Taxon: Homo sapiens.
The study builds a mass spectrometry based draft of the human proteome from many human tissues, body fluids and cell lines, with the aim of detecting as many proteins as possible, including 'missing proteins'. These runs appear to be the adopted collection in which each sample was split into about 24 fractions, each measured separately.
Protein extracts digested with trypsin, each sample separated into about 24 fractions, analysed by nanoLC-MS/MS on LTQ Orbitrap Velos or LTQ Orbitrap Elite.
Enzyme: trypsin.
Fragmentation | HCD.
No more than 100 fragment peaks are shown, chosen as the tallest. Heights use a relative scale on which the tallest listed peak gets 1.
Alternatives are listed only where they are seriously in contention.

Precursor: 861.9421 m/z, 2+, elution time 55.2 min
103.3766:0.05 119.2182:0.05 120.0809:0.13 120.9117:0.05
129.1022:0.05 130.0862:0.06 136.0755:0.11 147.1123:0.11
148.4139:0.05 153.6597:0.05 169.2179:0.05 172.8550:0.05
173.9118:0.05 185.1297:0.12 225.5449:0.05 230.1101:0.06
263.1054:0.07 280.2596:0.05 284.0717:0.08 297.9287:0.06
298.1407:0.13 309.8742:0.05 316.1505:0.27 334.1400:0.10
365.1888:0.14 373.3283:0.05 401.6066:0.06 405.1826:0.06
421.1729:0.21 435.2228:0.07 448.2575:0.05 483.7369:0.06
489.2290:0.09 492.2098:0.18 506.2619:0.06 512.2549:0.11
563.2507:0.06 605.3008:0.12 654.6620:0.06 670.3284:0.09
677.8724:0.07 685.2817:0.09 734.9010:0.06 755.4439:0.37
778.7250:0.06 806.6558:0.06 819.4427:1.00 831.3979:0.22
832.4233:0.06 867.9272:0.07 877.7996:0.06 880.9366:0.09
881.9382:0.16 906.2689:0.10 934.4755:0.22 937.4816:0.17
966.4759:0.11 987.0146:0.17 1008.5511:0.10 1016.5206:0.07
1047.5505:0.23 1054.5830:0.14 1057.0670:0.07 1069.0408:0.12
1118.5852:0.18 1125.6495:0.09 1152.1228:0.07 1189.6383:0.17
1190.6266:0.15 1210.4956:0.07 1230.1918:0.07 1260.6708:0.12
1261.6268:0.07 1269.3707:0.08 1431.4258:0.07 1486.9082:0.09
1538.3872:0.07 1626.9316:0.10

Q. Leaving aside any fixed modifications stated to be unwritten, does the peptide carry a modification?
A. Yes, report oxidation on M14.

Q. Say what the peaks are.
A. 147.11 is y1 +K, 365.19 is y3 +M[+15.9949]A, 512.25 is y4 +F, 819.44 is y7 +PPL, 934.48 is y8 +D, 1047.55 is y9 +L, 1118.59 is y10 +A, 1189.64 is y11 +A, 1260.67 is y12 +A, 316.15 is b3 +LSD, 605.30 is b6 +FAA, 129.10 is y1-H2O, 130.09 is y1-NH3, 448.26 is y4-CH4SO, 755.44 is y7-CH4SO, 298.14 is b3-H2O, 334.14 is internal-DFA, 421.17 is internal-SDFA, 120.08 is imm F

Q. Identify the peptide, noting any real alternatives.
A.
1. LSDFAAALDPPLFM[+15.9949]AK (99%)

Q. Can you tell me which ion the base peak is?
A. The identity of the m/z 819.4427 peak is y7: the last 7 residues (PPLFMAK), charge 1+.

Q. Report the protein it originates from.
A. Sodium channel protein type 7 subunit alpha (SCN7A, Q01118), residues 1538 to 1553.

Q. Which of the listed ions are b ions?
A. b3 and b6.

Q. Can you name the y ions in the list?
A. y1, y3, y4, y7, y8, y9, y10, y11 and y12.